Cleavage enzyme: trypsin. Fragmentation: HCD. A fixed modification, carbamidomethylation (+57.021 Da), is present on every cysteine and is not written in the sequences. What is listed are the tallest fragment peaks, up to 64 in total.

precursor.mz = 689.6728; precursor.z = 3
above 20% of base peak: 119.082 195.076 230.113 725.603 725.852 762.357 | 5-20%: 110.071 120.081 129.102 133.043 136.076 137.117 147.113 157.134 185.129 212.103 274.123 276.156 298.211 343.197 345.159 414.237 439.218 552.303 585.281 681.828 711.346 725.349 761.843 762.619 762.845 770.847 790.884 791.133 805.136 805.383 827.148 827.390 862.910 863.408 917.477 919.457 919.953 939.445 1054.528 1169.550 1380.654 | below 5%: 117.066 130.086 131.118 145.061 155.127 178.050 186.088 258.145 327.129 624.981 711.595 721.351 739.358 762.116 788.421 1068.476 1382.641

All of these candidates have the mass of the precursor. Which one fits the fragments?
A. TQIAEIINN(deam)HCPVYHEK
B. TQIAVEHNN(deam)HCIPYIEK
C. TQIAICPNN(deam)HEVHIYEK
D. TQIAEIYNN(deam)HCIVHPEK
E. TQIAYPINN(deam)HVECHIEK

C, sequence TQIAICPNN(deam)HEVHIYEK. A count of matched b and y ions gives 8 for A, 9 for B, 17 for C, 8 for D and 8 for E.

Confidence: 95%
Alternative assignments: TQIAICPN(deam)NHEVHIYEK (5%)
Assignments, taking the likeliest candidate:
110.071 immonium H
129.102 y1-18
130.086 y1-17
133.043 immonium C(cam)
136.076 immonium Y
147.113 y1
157.134 internal-IA-28
185.129 internal-IA
212.103 b2-18
230.113 b2
258.145 y2-18
274.123 internal-IC
276.156 y2
298.211 internal-IAI
327.129 internal-PNN(deam)
343.197 b3
345.159 internal-AIC
414.237 b4
439.218 y3
552.303 y4
585.281 y9^2
681.828 y11-18^2
761.843 y12-18^2
770.847 y12^2
788.421 y6
827.390 y13^2
862.910 y14^2
863.408 y14^2 isotope
917.477 y7
919.457 y15^2
919.953 y15^2 isotope
1054.528 y8
1169.550 y9
1380.654 y11